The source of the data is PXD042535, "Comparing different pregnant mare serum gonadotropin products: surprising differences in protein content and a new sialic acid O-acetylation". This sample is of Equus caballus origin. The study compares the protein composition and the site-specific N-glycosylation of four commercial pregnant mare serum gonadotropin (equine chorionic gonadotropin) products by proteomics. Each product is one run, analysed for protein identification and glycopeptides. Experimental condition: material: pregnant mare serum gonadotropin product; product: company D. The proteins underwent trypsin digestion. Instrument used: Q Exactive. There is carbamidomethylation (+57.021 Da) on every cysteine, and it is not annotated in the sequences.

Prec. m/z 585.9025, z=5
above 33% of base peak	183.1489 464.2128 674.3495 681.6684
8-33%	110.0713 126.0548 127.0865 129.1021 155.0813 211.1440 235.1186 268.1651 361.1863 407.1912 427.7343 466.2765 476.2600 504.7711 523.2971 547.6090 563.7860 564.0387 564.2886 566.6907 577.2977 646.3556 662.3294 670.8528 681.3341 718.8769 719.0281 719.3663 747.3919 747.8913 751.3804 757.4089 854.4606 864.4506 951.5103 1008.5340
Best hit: PPPDGPLPLGPCPHGPPPHGPPPHGPPPR
Conf.: very strong
Not ruled out: -
PTMs: only the fixed ones
Monoisotopic mass: 2924.4657 Da
Precursor error: +3.6 ppm
Matched intensity: 86%
Bond coverage: 15 of 28
From protein: Histidine-rich glycoprotein (hrg, A0A915VF08)
Residues: 325-353
Taxon: Equus caballus
Observed mass: 2924.476 Da
Ions assigned: 110.0713 immonium H, 127.0865 internal GP-CO, 155.0813 internal GP, 183.1489 internal PL-CO, 211.1440 internal PL, 235.1186 internal PH, 268.1651 internal GPL, 407.1912 b4, 427.7343 y8++, 464.2128 b5, 466.2765 y4, 476.2600 y9++, 504.7711 y10++, 523.2971 y5, 577.2977 internal PPDGPL, 646.3556 a7, 662.3294 y19+++, 674.3495 b7, 681.3341 y20+++, 681.6684 y20+++ 13C, 718.8769 y14++, 719.0281 y21+++, 719.3663 y21+++ 13C, 747.3919 y15++, 747.8913 y15++ 13C, 751.3804 y22+++, 757.4089 y7, 854.4606 y8, 864.4506 y17++, 951.5103 y9, 1008.5340 y10